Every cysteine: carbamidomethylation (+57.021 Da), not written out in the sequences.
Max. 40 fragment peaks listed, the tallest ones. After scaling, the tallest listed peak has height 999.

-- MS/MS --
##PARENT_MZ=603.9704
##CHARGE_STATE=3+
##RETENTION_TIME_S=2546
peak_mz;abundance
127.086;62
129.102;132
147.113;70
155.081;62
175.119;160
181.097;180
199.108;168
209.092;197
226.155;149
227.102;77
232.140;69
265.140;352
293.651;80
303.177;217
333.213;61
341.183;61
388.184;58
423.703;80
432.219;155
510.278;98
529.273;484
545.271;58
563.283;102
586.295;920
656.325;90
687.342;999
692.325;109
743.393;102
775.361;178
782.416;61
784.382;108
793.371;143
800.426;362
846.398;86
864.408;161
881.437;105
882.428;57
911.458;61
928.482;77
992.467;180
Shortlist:
* EPPKEETAQLTGPEAGR (99%)
Molecular formula: C76H124N22O29; Calculated monoisotopic mass: 1808.8905 Da; Error: -0.6 ppm; Intensity explained: 80%; Bonds covered: 10 of 16; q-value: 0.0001; From protein: Protein PRRC2A (PRRC2A, P48634); Location: 884-900; Protein's organism: Homo sapiens; Measured neutral mass: 1808.889 Da; Order not shown by the fragments: E1-P2, P3-A8
Assignments: {"GP-CO internal": 127.09, "GP internal": 155.08, "y1": 175.12, "a2": 199.11, "b2-H2O": 209.09, "PK internal": 226.16, "b2": 227.10, "y2": 232.14, "y5++": 265.14, "y6++": 293.65, "y3": 303.18, "y4": 432.22, "y5": 529.27, "b5-H2O": 563.28, "y6": 586.30, "PKEETA internal": 656.33, "y7": 687.34, "b6-H2O": 692.33, "y8-H2O": 782.42, "b7-H2O": 793.37, "y8": 800.43, "b8-H2O": 864.41, "b8": 882.43, "y9-NH3": 911.46, "y9": 928.48, "b9-H2O": 992.47}

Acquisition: Species in the dataset: Homo sapiens and Mus musculus. Protease for the digest: trypsin. Tandem mass spectra were obtained on Orbitrap Exploris 480.